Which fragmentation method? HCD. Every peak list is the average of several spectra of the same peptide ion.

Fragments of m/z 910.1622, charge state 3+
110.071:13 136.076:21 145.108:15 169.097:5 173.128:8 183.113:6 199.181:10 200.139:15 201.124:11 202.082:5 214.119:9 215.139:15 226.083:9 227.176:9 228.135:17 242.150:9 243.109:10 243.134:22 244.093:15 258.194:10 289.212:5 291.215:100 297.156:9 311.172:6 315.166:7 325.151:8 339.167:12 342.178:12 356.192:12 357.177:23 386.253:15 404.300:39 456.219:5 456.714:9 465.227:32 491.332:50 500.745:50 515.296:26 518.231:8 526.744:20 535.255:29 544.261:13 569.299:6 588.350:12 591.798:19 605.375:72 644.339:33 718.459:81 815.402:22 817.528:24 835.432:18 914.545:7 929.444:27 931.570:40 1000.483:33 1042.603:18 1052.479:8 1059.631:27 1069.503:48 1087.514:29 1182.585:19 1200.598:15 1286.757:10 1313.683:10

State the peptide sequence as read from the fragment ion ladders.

Precursor m/z = 910.1622, charge = 3+, neutral mass = 2727.465 Da.

The y-ion series, read from the C-terminus, with a start of 19.018 (water plus a proton):
y1 291.215: +272.197 = K(+144.10)
y2 404.300: +113.085 = L/I
y3 491.332: +87.032 = S
y4 605.375: +114.043 = N
y5 718.459: +113.084 = L/I
y6 817.528: +99.069 = V
y7 931.570: +114.042 = N
y8 1059.631: +128.061 = Q
y10 1286.757: +227.126 = a gap, perhaps A + R, or L/I + N, or Q + V
Beyond the last y ion, up to the whole peptide (MH+): 1441.72 = residues not identified by this step

b ladder as read from the N-terminus, with a proton (1.007) as the base:
b1 258.194: +257.187 = L/I with the terminal +144.10
b2 386.253: +128.059 = Q
b3 515.296: +129.043 = E
b4 644.339: +129.043 = E
b6 815.402: +171.063 = a gap, perhaps G + N
b7 929.444: +114.042 = N
b8 1000.483: +71.039 = A
b9 1087.514: +87.031 = S
b10 1200.598: +113.084 = L/I
b11 1313.683: +113.085 = L/I

Joining the ladders at b 1313.683 and y 1286.757: 129.04 = E

Sequence with mass gaps: [iTRAQ4plex]-LQEE<gap 171.063>NASLLE<gap 227.126>QNVLNSLK[iTRAQ4plex]. L = Leu or Ile.

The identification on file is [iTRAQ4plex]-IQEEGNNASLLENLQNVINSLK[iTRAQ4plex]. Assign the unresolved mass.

171.063: GN, 171.064 by calculation
227.126: NL, 227.127 by calculation
Whole peptide: calculated 2727.465 Da, measured 2727.465.

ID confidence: high, 99%
What each peak is: 291.22 [y(1)], 718.46 [y(5)], 605.38 [y(4)], 491.33 [y(3)], 1069.50 [b(9)-H2O], 931.57 [y(7)], 404.30 [y(2)], 644.34 [b(4)], 1000.48 [b(8)], 1087.51 [b(9)], 1059.63 [y(8)], 929.44 [b(7)], 515.30 [b(3)], 817.53 [y(6)], 357.18 [int LEN], 243.13 [int LE], 815.40 [b(6)], 1182.59 [b(10)-H2O], 1042.60 [y(8)-NH3], 228.14 [int NL], 1200.60 [b(10)], 215.14 [int LE-CO], 386.25 [b(2)], 145.11 [whole tag], 200.14 [int NL-CO], 244.09 [int EN], 588.35 [y(4)-NH3], 342.18 [int QNV], 339.17 [int LEN-H2O], 356.19 [int NLQ], 201.12 [int SL], 1313.68 [b(11)], 243.11 [int QN], 1286.76 [y(10)], 258.19 [b(1)], 199.18 [int LL-CO], 226.08 [int EN-H2O], 227.18 [int LL], 242.15 [int LQ], 214.12 [int NV], 297.16 [int INS-H2O], 173.13 [int SL-CO], 914.55 [y(7)-NH3], 315.17 [int INS], 183.11 [int SL-H2O], 202.08 [int NS]